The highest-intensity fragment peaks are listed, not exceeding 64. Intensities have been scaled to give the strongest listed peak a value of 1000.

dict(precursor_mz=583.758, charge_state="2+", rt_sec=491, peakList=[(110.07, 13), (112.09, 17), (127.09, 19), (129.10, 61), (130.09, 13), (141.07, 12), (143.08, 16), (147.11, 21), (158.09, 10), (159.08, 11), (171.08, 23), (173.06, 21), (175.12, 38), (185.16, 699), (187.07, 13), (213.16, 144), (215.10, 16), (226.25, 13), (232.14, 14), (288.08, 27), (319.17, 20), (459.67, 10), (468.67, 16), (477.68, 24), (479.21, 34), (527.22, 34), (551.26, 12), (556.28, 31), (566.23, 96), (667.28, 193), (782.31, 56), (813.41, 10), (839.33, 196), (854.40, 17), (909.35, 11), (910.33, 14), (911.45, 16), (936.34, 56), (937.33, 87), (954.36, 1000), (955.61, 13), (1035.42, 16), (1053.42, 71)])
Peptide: LVN(+0.98)GDTSC(+57.02)SGR
Confidence: 99%
Formula: C44H75N15O20S | Share of listed intensity explained: 87% | Backbone bonds with an ion: 10 of 10 | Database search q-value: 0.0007 | Neutral mass: 1165.501 Da | Order not shown by the fragments: none
Assignments: [(112.09, "Imm-R-NH3"), (158.09, "y(1)-NH3"), (173.06, "internal N(+0.98)G"), (175.12, "y(1)"), (185.16, "a(2)"), (213.16, "b(2)"), (215.10, "internal VN(+0.98)"), (232.14, "y(2)"), (288.08, "internal N(+0.98)GD"), (319.17, "y(3)"), (468.67, "y(9)-H2O++"), (477.68, "y(9)++"), (479.21, "y(4)"), (527.22, "y(10)++"), (566.23, "y(5)"), (667.28, "y(6)"), (782.31, "y(7)"), (839.33, "y(8)"), (937.33, "y(9)-NH3"), (954.36, "y(9)"), (1035.42, "y(10)-H2O"), (1053.42, "y(10)")]

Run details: Protein cleavage by trypsin. Recorded on Orbitrap Exploris 480.